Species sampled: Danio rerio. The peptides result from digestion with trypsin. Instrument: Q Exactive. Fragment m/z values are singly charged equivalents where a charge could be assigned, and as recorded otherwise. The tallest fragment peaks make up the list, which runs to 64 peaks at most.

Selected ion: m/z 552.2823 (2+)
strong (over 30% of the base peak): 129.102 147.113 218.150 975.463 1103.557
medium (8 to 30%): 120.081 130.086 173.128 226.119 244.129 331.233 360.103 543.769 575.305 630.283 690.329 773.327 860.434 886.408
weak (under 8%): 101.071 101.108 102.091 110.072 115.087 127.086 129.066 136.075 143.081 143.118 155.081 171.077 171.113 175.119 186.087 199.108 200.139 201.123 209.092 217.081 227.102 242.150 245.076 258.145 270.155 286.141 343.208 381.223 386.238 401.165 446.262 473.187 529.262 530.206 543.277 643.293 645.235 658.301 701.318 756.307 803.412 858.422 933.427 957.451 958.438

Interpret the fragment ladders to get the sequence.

The precursor's neutral mass is 1102.550 Da, given m/z 552.2823 and charge 2+.

With water plus a proton (19.018) as the starting point, the y ladder from the C-terminus reads:
y1 147.113: +128.095 = K
y2 218.150: +71.037 = A
y3 331.233: +113.083 = L/I
y4 446.262: +115.029 = D
y5 575.305: +129.043 = E
y6 690.329: +115.024 = D
y7 803.412: +113.083 = L/I
y8 860.434: +57.022 = G
y9 975.463: +115.029 = D
Difference between MH+ and the last y ion: 128.09 = K

b ions read from the N-terminal end; the starting point is a proton (1.007):
b2 244.129: +243.122 = perhaps D + K, or R + S (order unknown)
b? 529.262: +285.133 = perhaps E + R, or V + W (order unknown)
b? 658.301: +129.039 = E
b? 773.327: +115.026 = D
b? 886.408: +113.081 = L/I
b? 957.451: +71.043 = A
The last b ion falls 128.10 short of MH+ minus water, which corresponds to K

Match = KDGIDEDIAK, mass (calc.) = 1102.551 Da. The ladders do not distinguish L from I.

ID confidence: 0.99
Peak labels: a1 = 101.108; y1-H2O = 129.102; y1-NH3 = 130.086; internal GI-CO = 143.118; y1 = 147.113; internal GI = 171.113; y2-H2O = 200.139; y2-NH3 = 201.123; internal DE-CO = 217.081; y2 = 218.150; b2-H2O = 226.119; b2-NH3 = 227.102; b2 = 244.129; internal DE = 245.076; internal DGI = 286.141; y3 = 331.233; internal DED = 360.103; internal DGID = 401.165; y4 = 446.262; internal IDED = 473.187; b5 = 529.262; parent-H2O++ = 543.277; parent-NH3++ = 543.769; y5 = 575.305; b6 = 658.301; y6 = 690.329; b7-NH3 = 756.307; b7 = 773.327; y7 = 803.412; a8 = 858.422; y8 = 860.434; b8 = 886.408; b9 = 957.451; y9-NH3 = 958.438; y9 = 975.463; parent = 1103.557